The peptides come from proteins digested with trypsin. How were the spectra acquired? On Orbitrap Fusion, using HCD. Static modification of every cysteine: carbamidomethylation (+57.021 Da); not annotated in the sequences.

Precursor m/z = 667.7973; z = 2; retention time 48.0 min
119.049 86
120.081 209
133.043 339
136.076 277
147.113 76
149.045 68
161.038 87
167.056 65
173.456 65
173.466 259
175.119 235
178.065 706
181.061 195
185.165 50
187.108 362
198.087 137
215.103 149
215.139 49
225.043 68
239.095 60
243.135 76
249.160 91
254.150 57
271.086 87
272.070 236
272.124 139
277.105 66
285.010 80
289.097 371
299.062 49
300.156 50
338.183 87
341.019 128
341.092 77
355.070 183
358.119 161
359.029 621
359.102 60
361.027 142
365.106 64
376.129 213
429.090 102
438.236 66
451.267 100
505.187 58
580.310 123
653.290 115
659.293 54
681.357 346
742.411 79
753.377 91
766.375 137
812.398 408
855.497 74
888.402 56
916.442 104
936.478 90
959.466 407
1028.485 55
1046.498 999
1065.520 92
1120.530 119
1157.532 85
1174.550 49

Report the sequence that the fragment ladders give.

A neutral mass of 1333.580 Da follows from the precursor at m/z 667.7973 with charge 2+.

Reading the y ions from the C-terminus, with water plus a proton (19.018) as the start:
y1 175.119: +156.101 = R
y2 338.183: +163.064 = Y
y3 451.267: +113.084 = L/I
y4 580.310: +129.043 = E
y5 681.357: +101.047 = T
y6 812.398: +131.041 = M
y7 959.466: +147.068 = F
y8 1046.498: +87.032 = S
y9 1174.550: +128.052 = Q
From the last y ion to the whole peptide (MH+): 160.04 = C(+57.02)

The b series goes from the N-terminus, and its starting value is a proton (1.007):
b2 289.097: +288.090 = a gap consistent with C(+57.02) + Q
b3 376.129: +87.032 = S

The matched peptide reads CQSFMTELYR and has a calculated mass of 1333.579 Da. Note that the steps do not separate L from I.

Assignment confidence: 99%
Interpreted peaks:
1046.498  y8
812.398  y6
959.466  y7
289.097  b2
681.357  y5
133.043  a1
136.076  Imm-Y
272.070  b2-NH3
175.119  y1
376.129  b3
120.081  Imm-F
358.119  b3-H2O
580.310  y4
451.267  y3
271.086  b2-H2O
338.183  y2
1157.532  y9-NH3
243.135  EL internal
359.102  b3-NH3
505.187  b4-H2O
1028.485  y8-H2O
1174.550  y9
215.139  EL-CO internal